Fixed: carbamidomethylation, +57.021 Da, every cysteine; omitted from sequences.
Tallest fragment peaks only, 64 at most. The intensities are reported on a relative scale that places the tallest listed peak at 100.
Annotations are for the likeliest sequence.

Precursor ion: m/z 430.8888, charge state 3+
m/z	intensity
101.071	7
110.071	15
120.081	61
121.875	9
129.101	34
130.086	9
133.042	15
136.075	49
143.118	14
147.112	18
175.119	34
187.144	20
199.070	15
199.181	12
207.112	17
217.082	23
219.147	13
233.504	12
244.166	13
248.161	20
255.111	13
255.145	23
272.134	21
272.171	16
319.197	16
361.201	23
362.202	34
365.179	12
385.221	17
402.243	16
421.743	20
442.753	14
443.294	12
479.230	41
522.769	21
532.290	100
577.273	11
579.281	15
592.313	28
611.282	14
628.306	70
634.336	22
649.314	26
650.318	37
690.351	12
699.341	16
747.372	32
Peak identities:
147.112 → y1
248.161 → y2
319.197 → y3
479.230 → y4
592.313 → y5
272.134 → b2
385.221 → b3
628.306 → b5
699.341 → b6
129.101 → y1-H2O
130.086 → y1-NH3
255.111 → b2-NH3
611.282 → b5-NH3
101.071 → Q immonium
133.042 → C(cam) immonium
Likeliest peptide: DRIQDALCATK [confident]
Modified residues: only the fixed ones; Formula: C52H91N17O19S; Precursor mass error: +3.7 ppm; Matched intensity: 31%; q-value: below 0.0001; Observed mass: 1289.645 Da; Residues whose order the peaks leave open: D1-R2, Q4-D5

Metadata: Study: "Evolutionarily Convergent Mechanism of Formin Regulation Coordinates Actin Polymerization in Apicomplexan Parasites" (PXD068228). Origin (species): Toxoplasma gondii ME49. Proteolysis: trypsin. Acquired on Orbitrap Eclipse.